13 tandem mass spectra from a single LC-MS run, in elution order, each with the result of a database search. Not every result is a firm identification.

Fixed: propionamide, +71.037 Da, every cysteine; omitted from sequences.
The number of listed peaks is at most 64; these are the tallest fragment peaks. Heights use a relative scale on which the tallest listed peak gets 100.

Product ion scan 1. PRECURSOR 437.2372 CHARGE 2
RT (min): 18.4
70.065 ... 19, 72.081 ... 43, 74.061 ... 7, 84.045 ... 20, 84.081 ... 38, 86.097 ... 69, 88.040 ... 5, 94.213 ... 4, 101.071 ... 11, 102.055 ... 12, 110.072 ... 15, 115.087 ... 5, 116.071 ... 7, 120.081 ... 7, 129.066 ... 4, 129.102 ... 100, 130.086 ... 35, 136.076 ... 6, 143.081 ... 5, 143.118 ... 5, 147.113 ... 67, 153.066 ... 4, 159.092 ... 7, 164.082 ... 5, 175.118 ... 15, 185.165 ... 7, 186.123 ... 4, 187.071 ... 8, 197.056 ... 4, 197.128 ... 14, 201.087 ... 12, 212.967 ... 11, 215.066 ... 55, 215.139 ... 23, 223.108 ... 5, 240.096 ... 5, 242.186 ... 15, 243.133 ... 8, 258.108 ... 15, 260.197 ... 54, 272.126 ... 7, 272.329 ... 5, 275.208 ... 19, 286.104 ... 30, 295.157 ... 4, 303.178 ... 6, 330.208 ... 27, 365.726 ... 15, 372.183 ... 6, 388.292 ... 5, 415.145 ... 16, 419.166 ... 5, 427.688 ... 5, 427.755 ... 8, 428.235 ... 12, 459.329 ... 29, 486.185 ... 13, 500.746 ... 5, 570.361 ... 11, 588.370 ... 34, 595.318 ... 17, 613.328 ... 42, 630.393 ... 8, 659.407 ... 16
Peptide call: [Formyl]-DAAEAIKK [90%]
Precursor mass error: -0.6 ppm | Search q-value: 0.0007 | Protein: Isocitrate dehydrogenase [NADP] cytoplasmic (IDH1, Q9XSG3)
Explained peaks:
84.045	immonium E-H2O
84.081	immonium K-NH3
86.097	immonium L/I
88.040	immonium D
102.055	immonium E
115.087	int. AA-CO
129.102	y1-H2O
130.086	y1-NH3
143.081	int. AA
147.113	y1
187.071	a2
197.056	b2-H2O
201.087	int. AE
215.066	b2
242.186	int. IK
258.108	a3
272.126	int. AAE
275.208	y2
286.104	b3
330.208	y6++
365.726	y7++
388.292	y3
415.145	b4
428.235	prec-H2O++
459.329	y4
486.185	b5
570.361	y5-H2O
588.370	y5
659.407	y6

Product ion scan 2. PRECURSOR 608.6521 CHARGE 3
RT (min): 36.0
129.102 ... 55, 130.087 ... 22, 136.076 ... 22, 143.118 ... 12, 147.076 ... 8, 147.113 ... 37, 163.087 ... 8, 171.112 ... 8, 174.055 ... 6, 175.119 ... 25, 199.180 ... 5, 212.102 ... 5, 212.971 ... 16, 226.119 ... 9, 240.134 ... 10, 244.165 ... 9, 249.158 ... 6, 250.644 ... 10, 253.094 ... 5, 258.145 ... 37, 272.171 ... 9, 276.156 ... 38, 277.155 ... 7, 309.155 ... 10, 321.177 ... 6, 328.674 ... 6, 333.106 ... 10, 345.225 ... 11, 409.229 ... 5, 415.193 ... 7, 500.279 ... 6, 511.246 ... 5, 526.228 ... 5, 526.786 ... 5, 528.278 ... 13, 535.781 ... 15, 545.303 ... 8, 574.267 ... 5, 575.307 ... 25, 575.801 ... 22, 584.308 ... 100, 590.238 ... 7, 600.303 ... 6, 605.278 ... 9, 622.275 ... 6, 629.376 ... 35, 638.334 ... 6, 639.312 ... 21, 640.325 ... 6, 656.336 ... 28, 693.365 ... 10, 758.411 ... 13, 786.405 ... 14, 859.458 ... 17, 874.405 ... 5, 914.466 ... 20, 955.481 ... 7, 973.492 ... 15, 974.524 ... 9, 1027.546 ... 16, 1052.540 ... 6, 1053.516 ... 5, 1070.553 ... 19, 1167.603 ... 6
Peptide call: no peptide assigned

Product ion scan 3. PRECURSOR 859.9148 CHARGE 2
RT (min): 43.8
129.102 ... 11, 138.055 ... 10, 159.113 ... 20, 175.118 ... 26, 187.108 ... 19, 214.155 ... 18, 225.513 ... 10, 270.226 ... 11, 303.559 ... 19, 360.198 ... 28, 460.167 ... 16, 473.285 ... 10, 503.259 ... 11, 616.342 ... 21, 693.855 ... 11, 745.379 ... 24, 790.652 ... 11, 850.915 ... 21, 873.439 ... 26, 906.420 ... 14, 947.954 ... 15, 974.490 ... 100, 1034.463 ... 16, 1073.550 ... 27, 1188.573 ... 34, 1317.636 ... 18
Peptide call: SVTNEDVTQEE[Methyl]LGGAR [80%] / SVTNEDVTQE[Methyl]ELGGAR [5%]
The site of the modification is ambiguous.
Protein: Propionyl-CoA carboxylase beta chain, mitochondrial (PCCB, Q2TBR0)
Explained peaks (first sequence):
159.113	a2
175.118	y1
187.108	b2
360.198	y4
460.167	int. TNED
473.285	y5
616.342	y6
745.379	y7
850.915	prec-H2O++
873.439	y8
974.490	y9
1073.550	y10
1188.573	y11
1317.636	y12

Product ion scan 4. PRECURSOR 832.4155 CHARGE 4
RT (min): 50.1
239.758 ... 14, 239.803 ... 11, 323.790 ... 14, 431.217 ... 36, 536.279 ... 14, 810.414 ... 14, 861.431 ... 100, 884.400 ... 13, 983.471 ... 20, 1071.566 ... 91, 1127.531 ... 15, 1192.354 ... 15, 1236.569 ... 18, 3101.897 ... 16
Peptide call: GGPQVDEEAKESKEVAQLSEAAPLPTETQASK picked at isotope +2 [55%]
Explained peaks:
431.217	y8++
536.279	y10++
861.431	y8
983.471	b19-NH3++
1071.566	y10
1127.531	b22++

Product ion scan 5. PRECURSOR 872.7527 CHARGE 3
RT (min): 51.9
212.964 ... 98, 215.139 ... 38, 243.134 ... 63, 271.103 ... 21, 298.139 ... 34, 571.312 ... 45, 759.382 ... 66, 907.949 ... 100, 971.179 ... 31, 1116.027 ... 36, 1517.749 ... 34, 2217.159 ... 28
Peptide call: IESDVQEPAEPEEDLDIM[Oxidation]LGNKK picked at isotope +1 [60%]
Explained peaks:
215.139	a2
243.134	b2
298.139	int. EPA
759.382	y13++
907.949	y16++
1517.749	y13

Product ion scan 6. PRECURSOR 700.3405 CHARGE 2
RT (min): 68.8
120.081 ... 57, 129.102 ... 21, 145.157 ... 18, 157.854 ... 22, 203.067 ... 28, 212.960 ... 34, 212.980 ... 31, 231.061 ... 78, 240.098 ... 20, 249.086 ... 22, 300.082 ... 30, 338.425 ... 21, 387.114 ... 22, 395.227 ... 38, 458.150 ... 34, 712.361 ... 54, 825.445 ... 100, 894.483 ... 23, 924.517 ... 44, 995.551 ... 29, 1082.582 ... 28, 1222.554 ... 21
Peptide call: DDSSAVIW[Dioxidation]VTFK [90%]
Precursor mass error: -0.2 ppm | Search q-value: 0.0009 | Protein: Coactosin-like protein (COTL1, Q2HJ57)
Explained peaks:
120.081	immonium F
129.102	y1-H2O
203.067	a2
231.061	b2
300.082	b3-H2O
387.114	b4-H2O
395.227	y3
458.150	b5-H2O
712.361	y5
825.445	y6
924.517	y7
995.551	y8
1082.582	y9

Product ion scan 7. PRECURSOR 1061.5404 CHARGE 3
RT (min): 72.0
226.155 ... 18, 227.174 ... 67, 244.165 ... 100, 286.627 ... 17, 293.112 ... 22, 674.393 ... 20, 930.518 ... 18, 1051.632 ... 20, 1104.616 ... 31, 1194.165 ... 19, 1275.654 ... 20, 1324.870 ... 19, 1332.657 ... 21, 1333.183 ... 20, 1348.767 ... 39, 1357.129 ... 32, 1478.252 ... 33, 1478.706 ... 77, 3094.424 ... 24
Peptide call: IIYEDDQCLAFHDISPQ[Deamidated]APTHFLVIPK [40%] / IIYEDDQ[Deamidated]CLAFHDISPQAPTHFLVIPK [10%] / IIYEDDQCLAFHDISPQAPTHFLVIPK picked at isotope +1 [5%]
Explained peaks (first sequence):
226.155	y2-H2O
227.174	b2
244.165	y2
293.112	int. YE
1051.632	y9
1332.657	y23++
1348.767	y12
1478.706	y25++

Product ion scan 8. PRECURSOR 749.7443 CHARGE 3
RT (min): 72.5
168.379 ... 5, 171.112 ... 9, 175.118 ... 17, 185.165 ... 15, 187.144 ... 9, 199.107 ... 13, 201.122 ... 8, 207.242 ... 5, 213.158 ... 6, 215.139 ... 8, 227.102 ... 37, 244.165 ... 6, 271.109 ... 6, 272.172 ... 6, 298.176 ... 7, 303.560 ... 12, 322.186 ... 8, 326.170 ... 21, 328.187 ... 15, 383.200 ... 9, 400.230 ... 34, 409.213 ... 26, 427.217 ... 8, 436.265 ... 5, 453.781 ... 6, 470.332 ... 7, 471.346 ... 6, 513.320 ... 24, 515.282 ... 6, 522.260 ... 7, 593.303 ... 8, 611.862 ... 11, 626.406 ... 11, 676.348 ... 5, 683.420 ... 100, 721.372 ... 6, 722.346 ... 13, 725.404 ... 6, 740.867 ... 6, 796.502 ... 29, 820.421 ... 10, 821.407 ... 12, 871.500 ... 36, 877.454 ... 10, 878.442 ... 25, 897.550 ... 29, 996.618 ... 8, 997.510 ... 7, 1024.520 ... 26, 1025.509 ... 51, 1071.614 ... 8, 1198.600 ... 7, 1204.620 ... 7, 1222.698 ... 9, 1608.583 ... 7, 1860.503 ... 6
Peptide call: IAHAEAQ[Deamidated]VGFPEVTLGILPGAR [85%] / IAHAEAQVGFPEVTLGILPGAR picked at isotope +1 [10%]
Either deamidation, or the instrument picked a heavier isotope.
Precursor mass error: +2.3 ppm | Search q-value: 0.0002 | Protein: Peroxisomal bifunctional enzyme (EHHADH, A0AAA9SND8)
Explained peaks (first sequence):
171.112	int. LG
175.118	y1
187.144	int. TL-CO
199.107	int. PE-CO
201.122	int. VT
215.139	int. TL
227.102	int. PE
322.186	b3
326.170	int. PEV
383.200	y4-NH3
400.230	y4
427.217	int. PEVT
513.320	y5
522.260	b5
593.303	b6
611.862	y12++
683.420	y7
722.346	b7
796.502	y8
821.407	b8
878.442	b9
897.550	y9
996.618	y10
997.510	a10
1025.509	b10

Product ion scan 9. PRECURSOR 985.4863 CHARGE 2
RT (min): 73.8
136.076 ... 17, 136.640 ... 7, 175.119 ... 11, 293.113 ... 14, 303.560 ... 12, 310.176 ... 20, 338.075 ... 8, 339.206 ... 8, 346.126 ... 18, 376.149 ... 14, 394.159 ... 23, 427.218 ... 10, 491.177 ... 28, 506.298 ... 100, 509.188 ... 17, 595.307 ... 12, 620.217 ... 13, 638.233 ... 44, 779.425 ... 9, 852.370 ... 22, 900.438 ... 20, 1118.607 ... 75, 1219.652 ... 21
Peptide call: [Formyl]-TYTDELTPIESSVPVYK [90%]
Precursor mass error: +0.6 ppm | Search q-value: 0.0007 | Protein: NADH dehydrogenase [ubiquinone] iron-sulfur protein 3, mitochondrial (NDUFS3, P23709)
Explained peaks:
136.076	immonium Y
293.113	b2
310.176	y2
346.126	int. TDE
376.149	b3-H2O
394.159	b3
427.218	int. PIES
491.177	b4-H2O
506.298	y4
509.188	b4
620.217	b5-H2O
638.233	b5
779.425	y7
852.370	b7
1118.607	y10
1219.652	y11

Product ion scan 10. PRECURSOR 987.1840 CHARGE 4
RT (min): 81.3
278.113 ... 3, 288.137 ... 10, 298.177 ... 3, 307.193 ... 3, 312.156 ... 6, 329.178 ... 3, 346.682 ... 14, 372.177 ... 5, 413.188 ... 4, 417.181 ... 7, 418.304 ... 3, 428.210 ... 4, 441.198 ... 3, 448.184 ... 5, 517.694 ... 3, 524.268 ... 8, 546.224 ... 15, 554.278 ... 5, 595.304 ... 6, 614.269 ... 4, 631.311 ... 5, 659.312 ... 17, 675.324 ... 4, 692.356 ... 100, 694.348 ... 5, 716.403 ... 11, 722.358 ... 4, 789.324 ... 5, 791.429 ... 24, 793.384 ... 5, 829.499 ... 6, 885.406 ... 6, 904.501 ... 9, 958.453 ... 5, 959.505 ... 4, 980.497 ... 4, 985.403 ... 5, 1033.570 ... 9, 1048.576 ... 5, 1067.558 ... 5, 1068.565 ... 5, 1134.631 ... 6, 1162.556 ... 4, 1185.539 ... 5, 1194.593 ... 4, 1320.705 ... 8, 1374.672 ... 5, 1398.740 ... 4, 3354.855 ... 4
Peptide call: CIEELPEWNFDGSSTFQSEGSNSDM[Oxidation]YLVPAAMFR picked at isotope +1 [85%]
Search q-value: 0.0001 | Protein: Glutamine synthetase (GLUL, P15103)
Explained peaks:
288.137	b2
346.682	y6++
372.177	int. IEE
417.181	b3
524.268	y4
546.224	b4
595.304	y5
631.311	a5
659.312	b5
675.324	y6-NH3
692.356	y6
789.324	int. PEWNFD
791.429	y7
885.406	b7
904.501	y8
1067.558	y9
1068.565	y9 isotope
1185.539	b9

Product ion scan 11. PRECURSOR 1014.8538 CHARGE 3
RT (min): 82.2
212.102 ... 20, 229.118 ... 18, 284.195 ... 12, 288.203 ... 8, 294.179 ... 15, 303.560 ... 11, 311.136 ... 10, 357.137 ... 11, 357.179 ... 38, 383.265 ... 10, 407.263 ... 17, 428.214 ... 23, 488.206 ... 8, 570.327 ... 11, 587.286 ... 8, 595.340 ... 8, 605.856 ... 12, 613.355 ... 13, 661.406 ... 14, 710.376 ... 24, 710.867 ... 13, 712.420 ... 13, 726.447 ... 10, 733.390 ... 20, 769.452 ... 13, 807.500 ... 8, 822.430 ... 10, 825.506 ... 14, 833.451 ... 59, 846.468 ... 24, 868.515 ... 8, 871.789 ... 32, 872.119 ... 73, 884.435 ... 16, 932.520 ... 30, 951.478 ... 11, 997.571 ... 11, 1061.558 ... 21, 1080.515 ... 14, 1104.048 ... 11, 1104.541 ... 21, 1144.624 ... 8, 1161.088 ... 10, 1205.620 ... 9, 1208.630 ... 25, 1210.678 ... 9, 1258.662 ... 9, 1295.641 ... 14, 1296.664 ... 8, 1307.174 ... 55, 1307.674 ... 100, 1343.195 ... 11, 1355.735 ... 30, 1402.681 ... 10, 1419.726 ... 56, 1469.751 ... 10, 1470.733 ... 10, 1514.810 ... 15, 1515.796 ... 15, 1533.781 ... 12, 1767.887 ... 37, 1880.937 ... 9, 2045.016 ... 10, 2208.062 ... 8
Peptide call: VEQAPPVIYYIPDFISKEEEEYLLR picked at isotope +2 [99%]
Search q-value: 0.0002 | Protein: AlkB homolog 6 (ALKBH6, A0AAA9TSJ5)
Explained peaks:
229.118	b2
288.203	y2
294.179	int. PPV
357.179	b3
407.263	int. PPVI
428.214	b4
570.327	int. PPVIY
733.390	int. PPVIYY
822.430	y6
884.435	y14++
951.478	y7
1080.515	y8
1104.048	y17++
1104.541	y17++ isotope
1208.630	y9
1258.662	y20++
1295.641	y10
1307.174	y21++
1307.674	y21++ isotope
1767.887	y14
1880.937	y15

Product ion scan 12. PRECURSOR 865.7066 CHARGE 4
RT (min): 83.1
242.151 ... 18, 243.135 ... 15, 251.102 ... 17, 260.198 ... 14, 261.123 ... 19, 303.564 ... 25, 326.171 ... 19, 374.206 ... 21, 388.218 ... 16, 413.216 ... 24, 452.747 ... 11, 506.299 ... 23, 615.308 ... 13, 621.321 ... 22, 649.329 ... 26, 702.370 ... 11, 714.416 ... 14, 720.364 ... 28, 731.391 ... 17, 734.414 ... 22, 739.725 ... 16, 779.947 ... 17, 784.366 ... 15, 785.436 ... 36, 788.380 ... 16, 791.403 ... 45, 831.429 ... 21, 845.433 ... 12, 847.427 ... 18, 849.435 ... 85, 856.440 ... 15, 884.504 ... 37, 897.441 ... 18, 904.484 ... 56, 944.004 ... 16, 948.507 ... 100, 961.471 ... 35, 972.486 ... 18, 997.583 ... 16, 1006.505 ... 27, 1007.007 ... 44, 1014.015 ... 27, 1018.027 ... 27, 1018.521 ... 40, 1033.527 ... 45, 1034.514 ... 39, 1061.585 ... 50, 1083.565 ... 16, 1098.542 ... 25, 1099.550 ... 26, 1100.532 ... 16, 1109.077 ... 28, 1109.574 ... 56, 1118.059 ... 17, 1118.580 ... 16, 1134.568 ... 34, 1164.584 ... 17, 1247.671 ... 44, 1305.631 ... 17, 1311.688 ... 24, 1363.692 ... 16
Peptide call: DRTYLAALETLDN[Deamidated]GKPYIISYLVDLDM[Oxidation]VLK [75%]
Explained peaks:
243.135	int. LE
251.102	int. SY
260.198	y2
261.123	int. PY
374.206	int. PYI
452.747	b8++
506.299	y4
621.321	y5
649.329	b5
720.364	b6
734.414	y6
785.436	y7-CH4SO
791.403	b7
831.429	y7-H2O
849.435	y7
884.504	y8-CH4SO
904.484	b8
948.507	y8
1018.521	b18++
1033.527	b9
1034.514	b27+++
1061.585	y9
1098.542	y19-NH3++
1109.574	b20-H2O++
1118.580	b20++
1134.568	b10
1247.671	b11
1311.688	y11
1363.692	b24++

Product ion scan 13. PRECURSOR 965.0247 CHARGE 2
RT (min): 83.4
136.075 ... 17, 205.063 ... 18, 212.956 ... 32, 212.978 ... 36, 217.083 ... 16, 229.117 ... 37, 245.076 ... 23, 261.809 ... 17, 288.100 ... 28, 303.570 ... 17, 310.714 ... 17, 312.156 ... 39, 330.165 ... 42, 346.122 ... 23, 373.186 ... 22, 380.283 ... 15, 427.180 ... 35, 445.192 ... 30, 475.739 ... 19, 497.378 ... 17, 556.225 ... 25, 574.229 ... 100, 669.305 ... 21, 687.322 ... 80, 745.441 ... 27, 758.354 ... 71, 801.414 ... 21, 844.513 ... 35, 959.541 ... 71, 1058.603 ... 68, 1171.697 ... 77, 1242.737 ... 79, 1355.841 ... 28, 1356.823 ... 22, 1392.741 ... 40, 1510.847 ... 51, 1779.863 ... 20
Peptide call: [Formyl]-SLTDELALVDVLEDKLK [85%]
Precursor mass error: -0.3 ppm | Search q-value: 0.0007
Explained peaks:
217.083	int. TD
229.117	b2
245.076	int. DE
312.156	b3-H2O
330.165	b3
346.122	int. TDE
427.180	b4-H2O
445.192	b4
556.225	b5-H2O
574.229	b5
669.305	b6-H2O
687.322	b6
745.441	y6
758.354	b7
844.513	y7
959.541	y8
1058.603	y9
1171.697	y10
1242.737	y11
1355.841	y12

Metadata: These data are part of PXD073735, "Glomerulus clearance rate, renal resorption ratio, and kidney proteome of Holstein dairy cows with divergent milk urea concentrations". Organism(s): Bos taurus. Sample conditions: strain: German Holstein; material: kidney cortex and medulla; medium: total mixed ration, 15% crude protein. Digestion was done with trypsin. Spectra from Q Exactive HF.